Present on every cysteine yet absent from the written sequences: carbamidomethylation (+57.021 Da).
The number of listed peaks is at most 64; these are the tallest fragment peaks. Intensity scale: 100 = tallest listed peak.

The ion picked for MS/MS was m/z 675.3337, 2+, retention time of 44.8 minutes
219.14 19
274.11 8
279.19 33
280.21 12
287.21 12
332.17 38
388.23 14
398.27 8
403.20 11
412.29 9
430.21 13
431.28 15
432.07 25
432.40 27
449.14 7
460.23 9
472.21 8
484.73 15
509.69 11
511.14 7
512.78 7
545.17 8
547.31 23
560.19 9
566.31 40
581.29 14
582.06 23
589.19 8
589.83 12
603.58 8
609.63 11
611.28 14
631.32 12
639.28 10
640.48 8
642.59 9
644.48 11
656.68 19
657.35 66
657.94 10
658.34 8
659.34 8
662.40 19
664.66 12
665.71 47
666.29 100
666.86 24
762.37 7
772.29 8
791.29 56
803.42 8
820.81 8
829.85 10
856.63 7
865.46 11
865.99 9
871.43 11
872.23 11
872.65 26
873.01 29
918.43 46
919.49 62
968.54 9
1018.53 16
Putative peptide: FALVKEDDAGER
Certainty: 99%
PTMs: none; Molecular formula: C58H92N16O21; Intensity explained: 39%; Bond coverage: 7 of 11; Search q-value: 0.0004; Species: Prymnesium parvum; Order taken from the database: F1-A2, A9-R12
Labelled peaks: b(2) 219.14 | b(3) 332.17 | a(4) 403.20 | b(4) 431.28 | y(5) 547.31 | y(10)(2+) 566.31 | y(6) 662.40 | prec-18(2+) 666.29 | y(7) 791.29 | b(7) 803.42 | b(8) 918.43 | y(8) 919.49 | y(9) 1018.53

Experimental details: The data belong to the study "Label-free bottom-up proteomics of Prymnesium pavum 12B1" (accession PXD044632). Source species: Prymnesium parvum. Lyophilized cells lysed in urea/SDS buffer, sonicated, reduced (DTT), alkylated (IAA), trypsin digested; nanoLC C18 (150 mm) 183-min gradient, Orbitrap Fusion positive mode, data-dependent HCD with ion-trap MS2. Experimental condition: strain: 12B1; material: lyophilized cell pellet; extract: tryptic peptides (urea/SDS lysate). Protease for the digest: trypsin. The instrument in this experiment was Orbitrap Fusion; ions were fragmented by CID. Fragments were measured at unit resolution, so match them within 0.5 m/z.